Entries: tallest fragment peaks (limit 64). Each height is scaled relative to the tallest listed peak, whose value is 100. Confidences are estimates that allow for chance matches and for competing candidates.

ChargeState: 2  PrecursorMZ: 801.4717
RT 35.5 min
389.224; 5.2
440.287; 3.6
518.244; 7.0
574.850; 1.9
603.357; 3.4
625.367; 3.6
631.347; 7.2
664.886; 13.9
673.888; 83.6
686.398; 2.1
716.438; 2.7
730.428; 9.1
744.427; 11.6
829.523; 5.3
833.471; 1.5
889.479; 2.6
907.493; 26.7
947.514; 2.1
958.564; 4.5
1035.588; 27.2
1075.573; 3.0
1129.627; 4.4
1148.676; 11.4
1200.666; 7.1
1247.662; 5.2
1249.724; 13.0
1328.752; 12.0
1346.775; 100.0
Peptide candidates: {"AAIPTIKYLIENGAK": 0.99}
Formula: C74H124N18O21 | Bond coverage: 8 of 14 | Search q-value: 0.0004 | Measured neutral mass: 1600.929 Da
Identified fragments:
m/z 1346.775: y12
m/z 673.888: y12++
m/z 1035.588: y9
m/z 907.493: y8
m/z 664.886: y12-H2O++
m/z 1249.724: y11
m/z 1328.752: y12-H2O
m/z 744.427: y7
m/z 1148.676: y10
m/z 730.428: y13++
m/z 631.347: y6
m/z 625.367: y11++
m/z 440.287: int. PTIK
m/z 603.357: int. PTIKY
m/z 716.438: int. PTIKYL
m/z 889.479: y8-H2O

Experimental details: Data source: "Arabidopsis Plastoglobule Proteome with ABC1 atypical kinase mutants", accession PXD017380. Sample source (organism): Arabidopsis thaliana. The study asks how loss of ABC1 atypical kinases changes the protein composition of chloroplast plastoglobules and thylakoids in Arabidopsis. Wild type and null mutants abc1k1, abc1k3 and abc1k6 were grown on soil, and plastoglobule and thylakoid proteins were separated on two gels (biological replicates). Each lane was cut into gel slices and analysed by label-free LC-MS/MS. Recorded for this sample: strain: Col-0; time: 2.5 weeks growth; medium: soil, 16 hour photoperiod. The protease used was trypsin. Acquisition was done on Q Exactive.